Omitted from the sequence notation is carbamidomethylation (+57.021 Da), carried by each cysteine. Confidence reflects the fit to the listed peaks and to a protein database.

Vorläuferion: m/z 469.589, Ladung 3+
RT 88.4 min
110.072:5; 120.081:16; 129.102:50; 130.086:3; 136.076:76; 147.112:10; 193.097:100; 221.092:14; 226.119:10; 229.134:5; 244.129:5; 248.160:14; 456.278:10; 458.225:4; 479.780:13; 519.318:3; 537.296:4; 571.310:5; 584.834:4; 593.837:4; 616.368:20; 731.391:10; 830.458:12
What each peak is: 147.112 -> y1 +K | 248.160 -> y2 +T | 519.318 -> y5 +SAI | 616.368 -> y6 +P | 731.391 -> y7 +D | 830.458 -> y8 +V | 479.780 -> y9^2 +K | 537.296 -> y10^2 +D | 593.837 -> y11^2 +L | 221.092 -> b2 +GY | 129.102 -> y1-H2O | 130.086 -> y1-NH3 | 584.834 -> y11-H2O^2 | 193.097 -> a2 | 244.129 -> internal DK | 456.278 -> internal LDKV | 458.225 -> internal DKVD | 136.076 -> Imm-Y
Proposed sequence: GYLDKVDPSAITK, probability 99%
Matched intensity: 90%; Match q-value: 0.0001; Source protein: ATP synthase subunit alpha, mitochondrial (atp-1, Q9XXK1); Position in protein: 479-491; Residues the ladder does not order: G1-Y2, S9-I11

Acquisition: organism=Caenorhabditis elegans. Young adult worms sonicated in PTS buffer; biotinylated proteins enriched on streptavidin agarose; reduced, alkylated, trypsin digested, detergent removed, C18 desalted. Sample details: material: whole animals, neuronal proteins labelled by TurboID; genotype: pkc-1(nj3) loss of function; pan-neuronal TurboID; time: young adult; extract: streptavidin-enriched proteins, total peptides. The protein sample was treated with trypsin for digestion. Instrument: Q Exactive HF; fragmentation: HCD.